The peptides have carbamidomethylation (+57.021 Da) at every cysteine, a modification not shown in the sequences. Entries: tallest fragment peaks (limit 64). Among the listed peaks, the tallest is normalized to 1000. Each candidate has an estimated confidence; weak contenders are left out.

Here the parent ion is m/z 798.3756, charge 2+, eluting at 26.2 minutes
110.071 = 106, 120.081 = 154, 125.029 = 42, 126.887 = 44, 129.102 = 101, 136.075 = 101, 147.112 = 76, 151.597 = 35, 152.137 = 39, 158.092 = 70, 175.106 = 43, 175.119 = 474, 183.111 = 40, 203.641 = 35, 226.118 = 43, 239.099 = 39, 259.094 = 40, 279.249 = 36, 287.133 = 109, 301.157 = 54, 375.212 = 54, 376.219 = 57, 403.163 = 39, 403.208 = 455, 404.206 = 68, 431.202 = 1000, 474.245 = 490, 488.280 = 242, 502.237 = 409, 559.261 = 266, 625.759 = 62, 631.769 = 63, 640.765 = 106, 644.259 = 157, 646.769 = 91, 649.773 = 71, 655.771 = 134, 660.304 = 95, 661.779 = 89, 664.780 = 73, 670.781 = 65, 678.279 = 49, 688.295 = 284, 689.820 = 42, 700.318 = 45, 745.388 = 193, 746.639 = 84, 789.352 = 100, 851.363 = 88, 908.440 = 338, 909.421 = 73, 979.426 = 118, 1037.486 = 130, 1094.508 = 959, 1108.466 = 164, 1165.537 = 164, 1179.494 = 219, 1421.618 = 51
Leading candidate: no peptide assigned
Neutral mass: 1594.737 Da

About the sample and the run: Enzyme: trypsin. Measured on Q Exactive HF (HCD).